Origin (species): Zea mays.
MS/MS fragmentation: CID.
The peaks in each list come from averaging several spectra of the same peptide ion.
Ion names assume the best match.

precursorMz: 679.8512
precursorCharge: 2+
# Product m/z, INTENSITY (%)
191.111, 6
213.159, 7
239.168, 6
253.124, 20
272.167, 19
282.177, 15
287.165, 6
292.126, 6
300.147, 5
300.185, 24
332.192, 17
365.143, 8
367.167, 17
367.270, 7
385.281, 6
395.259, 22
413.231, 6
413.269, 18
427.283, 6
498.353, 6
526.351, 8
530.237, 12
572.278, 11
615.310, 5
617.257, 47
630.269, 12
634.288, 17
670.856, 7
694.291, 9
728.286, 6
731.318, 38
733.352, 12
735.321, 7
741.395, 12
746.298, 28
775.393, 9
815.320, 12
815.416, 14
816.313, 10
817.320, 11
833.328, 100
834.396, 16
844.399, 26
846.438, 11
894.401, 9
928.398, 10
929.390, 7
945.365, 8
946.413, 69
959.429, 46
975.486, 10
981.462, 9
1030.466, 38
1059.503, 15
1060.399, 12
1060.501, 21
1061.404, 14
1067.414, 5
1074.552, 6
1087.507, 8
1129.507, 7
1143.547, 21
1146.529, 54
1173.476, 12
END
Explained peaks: 253.124 y2 +PH, 367.167 y3 +N, 617.257 y5 +SY, 746.298 y6 +E, 833.328 y7 +S, 946.413 y8 +L, 1059.503 y9 +L, 1146.529 y10 +S, 213.159 b2 +IV, 300.185 b3 +S, 413.269 b4 +L, 526.351 b5 +L, 728.286 y6-H2O, 365.143 y6-NH3++, 815.320 y7-H2O, 816.313 y7-NH3, 928.398 y8-H2O, 929.390 y8-NH3, 1129.507 y10-NH3, 282.177 b3-H2O, 395.259 b4-H2O, 498.353 a5
Rank 1: IVSLLSESYNPH, 99%
Molecular formula: C61H95N15O20
Calculated monoisotopic mass: 1357.6878 Da
Explained intensity: 49%
Order not fixed by the main ion series: I1-V2, S8-Y9, P11-H12